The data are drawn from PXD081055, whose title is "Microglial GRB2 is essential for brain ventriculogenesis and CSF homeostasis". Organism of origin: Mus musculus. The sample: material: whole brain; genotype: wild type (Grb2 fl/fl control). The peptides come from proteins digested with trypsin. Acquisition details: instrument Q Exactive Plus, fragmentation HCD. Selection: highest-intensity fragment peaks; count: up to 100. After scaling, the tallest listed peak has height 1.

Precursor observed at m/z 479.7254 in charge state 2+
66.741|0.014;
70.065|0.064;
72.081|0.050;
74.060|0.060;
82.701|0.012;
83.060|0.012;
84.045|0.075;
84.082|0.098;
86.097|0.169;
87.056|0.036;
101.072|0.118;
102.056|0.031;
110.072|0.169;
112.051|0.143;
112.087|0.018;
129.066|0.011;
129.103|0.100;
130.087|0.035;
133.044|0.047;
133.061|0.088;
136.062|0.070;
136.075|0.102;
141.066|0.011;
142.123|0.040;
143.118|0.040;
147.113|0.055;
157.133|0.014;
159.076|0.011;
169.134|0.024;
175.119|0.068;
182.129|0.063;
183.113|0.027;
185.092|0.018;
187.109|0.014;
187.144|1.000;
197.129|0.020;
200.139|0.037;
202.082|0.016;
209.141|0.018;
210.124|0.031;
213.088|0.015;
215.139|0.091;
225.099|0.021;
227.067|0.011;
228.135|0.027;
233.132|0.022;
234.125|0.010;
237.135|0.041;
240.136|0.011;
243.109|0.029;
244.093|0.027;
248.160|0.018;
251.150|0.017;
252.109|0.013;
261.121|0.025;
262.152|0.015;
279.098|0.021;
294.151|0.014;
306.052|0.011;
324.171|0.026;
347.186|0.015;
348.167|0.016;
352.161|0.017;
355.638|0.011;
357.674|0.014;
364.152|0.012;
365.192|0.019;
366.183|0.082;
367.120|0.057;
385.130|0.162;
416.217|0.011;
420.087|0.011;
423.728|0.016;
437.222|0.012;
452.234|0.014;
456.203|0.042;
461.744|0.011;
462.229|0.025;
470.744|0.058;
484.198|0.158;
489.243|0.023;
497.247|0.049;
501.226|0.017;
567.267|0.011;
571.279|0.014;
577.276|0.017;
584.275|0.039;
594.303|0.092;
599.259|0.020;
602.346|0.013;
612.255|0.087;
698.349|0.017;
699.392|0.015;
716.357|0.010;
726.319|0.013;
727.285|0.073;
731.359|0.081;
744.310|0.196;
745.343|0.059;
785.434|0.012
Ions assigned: 133.061 (y1), 261.121 (y2), 497.247 (y4), 584.275 (y5), 744.310 (y6), 215.139 (b2), 599.259 (b5), 243.109 (y2-H2O), 244.093 (y2-NH3), 727.285 (y6-NH3), 197.129 (b2-H2O), 74.060 (a1), 187.144 (a2), 200.139 (internal VQ-CO), 209.141 (internal HV-CO), 225.099 (internal SH), 228.135 (internal VQ), 237.135 (internal HV), 365.192 (internal HVQ), 367.120 (internal C[Carbamidomethyl]SH-H2O), 385.130 (internal C[Carbamidomethyl]SH), 484.198 (internal C[Carbamidomethyl]SHV), 72.081 (imm. V), 84.045 (imm. Q-NH3), 86.097 (imm. L/I), 87.056 (imm. N), 101.072 (imm. Q), 110.072 (imm. H), 133.044 (imm. C(cam))
Interpretation: TIC[Carbamidomethyl]SHVQN
Chance of being right: 0.99
Other candidates: none close
Mods: carbamidomethylation on C3
Elemental formula: C38H63N13O14S
Calculated mass: 957.4338 Da
Bonds covered: 6 of 7
Precursor neutral mass: 957.436 Da
Specificity: one end was not made by the enzyme
Order taken from the database: T1-I2